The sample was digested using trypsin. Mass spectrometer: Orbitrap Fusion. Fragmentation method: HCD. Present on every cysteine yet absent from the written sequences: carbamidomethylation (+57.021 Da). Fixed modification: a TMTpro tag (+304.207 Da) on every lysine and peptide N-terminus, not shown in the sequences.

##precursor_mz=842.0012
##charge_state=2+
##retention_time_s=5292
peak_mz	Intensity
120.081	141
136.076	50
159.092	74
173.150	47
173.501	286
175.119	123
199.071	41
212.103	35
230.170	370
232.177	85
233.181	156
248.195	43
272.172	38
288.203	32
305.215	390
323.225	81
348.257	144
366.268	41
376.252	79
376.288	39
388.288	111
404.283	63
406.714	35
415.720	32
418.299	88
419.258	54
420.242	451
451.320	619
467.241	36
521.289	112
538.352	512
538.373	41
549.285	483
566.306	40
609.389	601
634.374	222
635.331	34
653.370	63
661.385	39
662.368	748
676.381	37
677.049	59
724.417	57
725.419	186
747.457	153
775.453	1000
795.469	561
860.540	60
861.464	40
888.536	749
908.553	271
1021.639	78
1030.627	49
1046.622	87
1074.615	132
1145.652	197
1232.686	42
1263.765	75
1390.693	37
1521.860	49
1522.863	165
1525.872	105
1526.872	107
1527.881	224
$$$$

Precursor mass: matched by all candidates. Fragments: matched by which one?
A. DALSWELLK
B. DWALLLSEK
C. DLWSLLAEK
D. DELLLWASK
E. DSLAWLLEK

Answer: D
A count of matched b and y ions gives 4 for A, 4 for B, 4 for C, 15 for D and 4 for E.

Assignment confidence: 0.99
Peak labels: y1 = 451.320 | y2 = 538.352 | y3 = 609.389 | y4 = 795.469 | y5 = 908.553 | y6 = 1021.639 | y8 = 1263.765 | b1 = 420.242 | b2 = 549.285 | b3 = 662.368 | b4 = 775.453 | b5 = 888.536 | b6 = 1074.615 | b7 = 1145.652 | b8 = 1232.686 | a2 = 521.289 | a3 = 634.374 | a4 = 747.457 | a5 = 860.540 | a6 = 1046.622 | imm W = 159.092 | tag ion = 305.215